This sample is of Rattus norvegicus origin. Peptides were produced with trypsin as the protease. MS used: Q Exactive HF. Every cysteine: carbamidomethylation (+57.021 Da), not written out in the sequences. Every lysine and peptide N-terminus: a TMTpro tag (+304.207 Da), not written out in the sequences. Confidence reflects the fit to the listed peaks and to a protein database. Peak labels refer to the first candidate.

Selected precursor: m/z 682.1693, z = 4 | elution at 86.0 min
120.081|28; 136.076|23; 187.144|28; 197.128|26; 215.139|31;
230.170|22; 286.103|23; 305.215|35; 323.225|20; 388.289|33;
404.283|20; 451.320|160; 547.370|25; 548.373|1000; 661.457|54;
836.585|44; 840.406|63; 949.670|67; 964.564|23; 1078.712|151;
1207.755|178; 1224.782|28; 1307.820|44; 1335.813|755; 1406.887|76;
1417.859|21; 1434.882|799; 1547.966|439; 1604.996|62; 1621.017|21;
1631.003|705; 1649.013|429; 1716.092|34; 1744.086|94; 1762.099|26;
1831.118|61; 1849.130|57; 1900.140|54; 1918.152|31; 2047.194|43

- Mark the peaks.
  m/z 187.144: int(LT-CO)
m/z 197.128: int(LT-H2O)
m/z 215.139: int(LT)
m/z 305.215: tag ion
m/z 404.283: b1
m/z 451.320: y1
m/z 548.373: y2
m/z 661.457: y3
m/z 836.585: b2
m/z 949.670: b3
m/z 964.564: y6
m/z 1078.712: b4
m/z 1207.755: b5
m/z 1307.820: a6
m/z 1335.813: b6
m/z 1406.887: a7
m/z 1417.859: b7-NH3
m/z 1434.882: b7
m/z 1547.966: b8
m/z 1621.017: a9
m/z 1631.003: b9-H2O
m/z 1649.013: b9
m/z 1744.086: b10-H2O
m/z 1762.099: b10
m/z 1831.118: b11-H2O
m/z 1849.130: b11
m/z 1918.152: b12-H2O
m/z 2047.194: b13-H2O

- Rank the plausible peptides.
  1) VKLEEQVLTISSEIPK: almost certain, 99%